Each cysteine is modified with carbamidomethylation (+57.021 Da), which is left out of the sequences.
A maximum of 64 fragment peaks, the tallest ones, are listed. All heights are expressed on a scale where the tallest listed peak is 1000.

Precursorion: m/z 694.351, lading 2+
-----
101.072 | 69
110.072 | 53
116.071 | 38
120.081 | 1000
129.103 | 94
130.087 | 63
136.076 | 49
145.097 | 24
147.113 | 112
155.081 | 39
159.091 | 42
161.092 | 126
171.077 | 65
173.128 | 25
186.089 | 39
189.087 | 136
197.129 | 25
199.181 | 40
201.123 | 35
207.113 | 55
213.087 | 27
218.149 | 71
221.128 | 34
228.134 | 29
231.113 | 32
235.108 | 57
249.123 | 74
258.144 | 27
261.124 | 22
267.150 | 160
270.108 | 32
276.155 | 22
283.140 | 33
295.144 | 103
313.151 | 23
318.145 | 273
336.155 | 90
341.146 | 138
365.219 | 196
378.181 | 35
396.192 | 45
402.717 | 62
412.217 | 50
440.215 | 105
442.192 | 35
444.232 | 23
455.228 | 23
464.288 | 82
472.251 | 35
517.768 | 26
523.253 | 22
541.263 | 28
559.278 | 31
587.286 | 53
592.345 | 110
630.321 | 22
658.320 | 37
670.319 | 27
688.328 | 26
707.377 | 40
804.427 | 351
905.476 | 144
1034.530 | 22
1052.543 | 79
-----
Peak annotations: F immonium 120.081, y8 804.427, b3-H2O 318.145, y3 365.219, int. FF-CO 267.150, y9 905.476, int. PDGA 341.146, b2 189.087, a2 161.092, y1 147.113, y6 592.345, int. PDGAV 440.215, int. FF 295.144, y1-H2O 129.103, b3 336.155, y4 464.288, y10 1052.543, int. FT 249.123, y2 218.149, b2-H2O 171.077, y1-NH3 130.087, y8++ 402.717, int. SF 235.108, int. SF-CO 207.113, int. PDGAVF 587.286, int. FFT 396.192, y7 707.377, y2-NH3 201.123, int. FFT-H2O 378.181, int. FT-CO 221.128, int. FT-H2O 231.113, int. PDG 270.108, int. GAV 228.134, int. PD 213.087, y10-H2O++ 517.768, y9-H2O++ 444.232, y10-H2O 1034.530
Best match: TSFFTPDGAVFAK
ID confidence: 0.99
Mods: none
Molecular formula: C66H94N14O19
Monoisotopic mass: 1386.6820 Da
Bond coverage: 10 of 12
Protein: Very-long-chain 3-oxooacyl-coA reductase let-767 (let-767, Q09517)

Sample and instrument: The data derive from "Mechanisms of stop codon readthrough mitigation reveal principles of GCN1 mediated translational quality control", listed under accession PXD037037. The study covers Caenorhabditis elegans and Homo sapiens. Proteins were cut into peptides with trypsin. The mass spectrometer used was Q Exactive HF, with HCD as the fragmentation method.